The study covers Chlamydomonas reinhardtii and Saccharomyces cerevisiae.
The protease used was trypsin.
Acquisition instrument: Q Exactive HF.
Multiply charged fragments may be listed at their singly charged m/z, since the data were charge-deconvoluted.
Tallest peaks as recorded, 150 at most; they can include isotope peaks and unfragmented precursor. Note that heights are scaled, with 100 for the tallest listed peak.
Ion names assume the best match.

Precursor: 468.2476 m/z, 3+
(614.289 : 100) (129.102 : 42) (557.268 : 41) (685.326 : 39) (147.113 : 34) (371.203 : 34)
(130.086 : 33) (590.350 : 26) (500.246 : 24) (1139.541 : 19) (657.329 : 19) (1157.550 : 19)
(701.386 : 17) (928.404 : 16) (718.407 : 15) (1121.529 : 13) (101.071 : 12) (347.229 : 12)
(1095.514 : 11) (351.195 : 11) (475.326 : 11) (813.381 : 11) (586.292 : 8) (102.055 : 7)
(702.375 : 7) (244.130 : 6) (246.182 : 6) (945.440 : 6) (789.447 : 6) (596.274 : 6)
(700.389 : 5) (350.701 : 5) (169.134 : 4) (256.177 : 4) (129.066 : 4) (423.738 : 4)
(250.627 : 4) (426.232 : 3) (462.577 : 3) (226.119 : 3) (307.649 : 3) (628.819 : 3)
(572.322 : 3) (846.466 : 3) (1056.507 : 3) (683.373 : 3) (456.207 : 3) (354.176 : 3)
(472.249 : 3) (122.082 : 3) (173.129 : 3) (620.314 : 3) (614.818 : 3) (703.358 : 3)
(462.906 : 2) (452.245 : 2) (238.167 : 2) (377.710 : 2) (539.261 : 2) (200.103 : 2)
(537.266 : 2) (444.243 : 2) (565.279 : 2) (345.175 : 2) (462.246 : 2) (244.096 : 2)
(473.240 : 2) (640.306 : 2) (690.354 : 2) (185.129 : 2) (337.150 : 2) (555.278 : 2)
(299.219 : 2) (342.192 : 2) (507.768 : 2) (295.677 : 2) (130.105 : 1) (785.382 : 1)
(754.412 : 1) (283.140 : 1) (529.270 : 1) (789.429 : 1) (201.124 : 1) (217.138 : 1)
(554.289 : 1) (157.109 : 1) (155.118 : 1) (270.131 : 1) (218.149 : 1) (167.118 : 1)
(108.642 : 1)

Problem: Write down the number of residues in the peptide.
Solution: It has 13 residues.

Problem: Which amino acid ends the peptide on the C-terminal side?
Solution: K (lysine).

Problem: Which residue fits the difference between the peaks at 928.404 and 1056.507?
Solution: Measured gap 128.103 versus residue mass 128.095: a match to lysine (K).

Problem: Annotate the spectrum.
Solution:
147.113 → y1 +K
246.182 → y2 +V
347.229 → y3 +T
475.326 → y4 +K
238.167 → y4++
590.350 → y5 +D
295.677 → y5++
718.407 → y6 +Q
789.447 → y7 +A
846.466 → y8 +G
423.738 → y8++
452.245 → y9++ +G
256.177 → b2 +RV
371.203 → b3 +D
500.246 → b4 +E
250.627 → b4++
557.268 → b5 +G
614.289 → b6 +G
307.649 → b6++
685.326 → b7 +A
813.381 → b8 +Q
928.404 → b9 +D
1056.507 → b10 +K
1157.550 → b11 +T
628.819 → b12++ +V
129.102 → y1-H2O
130.086 → y1-NH3
701.386 → y6-NH3
350.701 → y6-H2O++
351.195 → y6-NH3++
507.768 → y10-H2O++
565.279 → y11-H2O++
614.818 → y12-H2O++
354.176 → b3-NH3
539.261 → b5-H2O
270.131 → b5-H2O++
596.274 → b6-H2O
1139.541 → b11-H2O
472.249 → a4
529.270 → a5
586.292 → a6
657.329 → a7
462.246 → parent-H2O+++
462.577 → parent-NH3+++
129.066 → GA internal
173.129 → TV-CO internal
200.103 → AQ internal
201.124 → TV internal
244.130 → DK internal
345.175 → DKT internal
444.243 → DKTV internal
101.071 → imm. Q
102.055 → imm. E
130.105 → y1-H2O M+1

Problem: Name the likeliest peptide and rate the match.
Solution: RVDEGGAQDKTVK (confidence 0.99)

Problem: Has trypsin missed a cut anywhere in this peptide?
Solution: Number missed: 2, directly after R1 and K10.

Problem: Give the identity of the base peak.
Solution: m/z 614.289, ion b6, the first 6 residues (RVDEGG), charge 1+.